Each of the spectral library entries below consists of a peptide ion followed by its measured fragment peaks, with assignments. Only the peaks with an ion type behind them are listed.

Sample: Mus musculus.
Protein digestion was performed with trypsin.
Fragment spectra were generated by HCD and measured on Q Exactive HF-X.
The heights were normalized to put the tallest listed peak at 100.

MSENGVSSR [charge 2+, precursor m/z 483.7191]
835.391 | 42 (y8) / 748.358 | 36 (y7) / 619.316 | 49 (y6) / 505.277 | 29 (y5) / 349.184 | 37 (y3) /
219.080 | 26 (b2) / 201.069 | 14 (b2-H2O) / 191.085 | 39 (a2) / 175.119 | 70 (y1) / 104.053 | 100 (imm(M)) /
84.045 | 19 (imm(E-H2O)) / 72.082 | 19 (imm(V))
Assignment confidence: 99%

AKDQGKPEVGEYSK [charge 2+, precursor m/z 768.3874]
1336.626 | 12 (y12) / 1302.614 | 7 (b12) / 1221.604 | 8 (y11) / 1139.565 | 14 (b11) / 1093.543 | 19 (y10) /
953.490 | 10 (b9) / 908.435 | 85 (y8) / 890.420 | 9 (y8-H2O) / 854.430 | 8 (b8) / 759.875 | 17 (precursor-NH3^2) /
682.345 | 13 (y6) / 668.827 | 32 (y12^2) / 628.342 | 45 (b6) / 583.275 | 16 (y5) / 570.290 | 7 (b11^2) /
397.209 | 23 (y3) / 315.167 | 17 (b3) / 297.156 | 13 (b3-H2O) / 234.145 | 32 (y2) / 216.135 | 9 (y2-H2O) /
200.140 | 23 (b2) / 186.125 | 10 (int GK) / 147.113 | 24 (y1) / 136.076 | 12 (imm(Y)) / 130.087 | 12 (y1-NH3) /
129.103 | 100 (y1-H2O)
Assignment confidence: 99%